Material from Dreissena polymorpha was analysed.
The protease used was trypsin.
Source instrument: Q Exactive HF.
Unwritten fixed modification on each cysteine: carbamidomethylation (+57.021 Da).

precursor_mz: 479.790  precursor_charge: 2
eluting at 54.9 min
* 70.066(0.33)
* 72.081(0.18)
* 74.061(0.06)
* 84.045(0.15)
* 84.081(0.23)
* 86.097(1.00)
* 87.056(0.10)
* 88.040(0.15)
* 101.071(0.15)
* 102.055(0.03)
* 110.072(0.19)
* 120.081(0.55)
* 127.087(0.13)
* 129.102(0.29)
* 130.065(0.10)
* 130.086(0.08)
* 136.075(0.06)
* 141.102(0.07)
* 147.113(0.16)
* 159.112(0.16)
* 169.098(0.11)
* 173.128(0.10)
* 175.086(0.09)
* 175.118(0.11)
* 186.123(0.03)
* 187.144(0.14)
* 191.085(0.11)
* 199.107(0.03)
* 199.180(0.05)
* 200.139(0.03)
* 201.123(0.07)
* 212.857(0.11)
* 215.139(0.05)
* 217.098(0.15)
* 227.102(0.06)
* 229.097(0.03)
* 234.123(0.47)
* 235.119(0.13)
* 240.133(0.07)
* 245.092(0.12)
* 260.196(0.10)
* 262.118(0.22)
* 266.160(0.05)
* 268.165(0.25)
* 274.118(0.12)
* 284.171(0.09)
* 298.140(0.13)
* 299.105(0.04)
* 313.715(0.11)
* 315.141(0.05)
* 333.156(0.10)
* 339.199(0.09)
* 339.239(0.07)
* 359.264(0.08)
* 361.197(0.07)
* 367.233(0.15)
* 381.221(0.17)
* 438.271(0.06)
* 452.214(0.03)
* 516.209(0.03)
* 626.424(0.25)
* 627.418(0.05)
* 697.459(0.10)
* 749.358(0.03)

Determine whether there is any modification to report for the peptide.
None to report.

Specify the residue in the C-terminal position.
K, lysine.

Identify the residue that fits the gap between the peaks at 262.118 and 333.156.
Peak-to-peak difference 71.038; matches alanine (A), residue mass 71.037.

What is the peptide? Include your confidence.
NFAPAVVLK
Estimated confidence: high
Not ruled out: nothing close

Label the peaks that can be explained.
  70.066 immonium P
  72.081 immonium V
  84.081 immonium K-NH3
  86.097 immonium L/I
  87.056 a1
  120.081 immonium F
  129.102 y1-H2O
  130.086 y1-NH3
  141.102 AP-CO internal
  147.113 y1
  169.098 AP internal
  234.123 a2
  240.133 APA internal
  245.092 b2-NH3
  260.196 y2
  262.118 b2
  268.165 PAV internal
  313.715 y6²⁺
  315.141 b3-H2O
  333.156 b3
  339.199 APAV internal
  359.264 y3
  367.233 PAVV internal
  626.424 y6
  697.459 y7

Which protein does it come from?
Uncharacterized protein (DPMN_188583, A0A9D4DSP6), residues 167 to 175.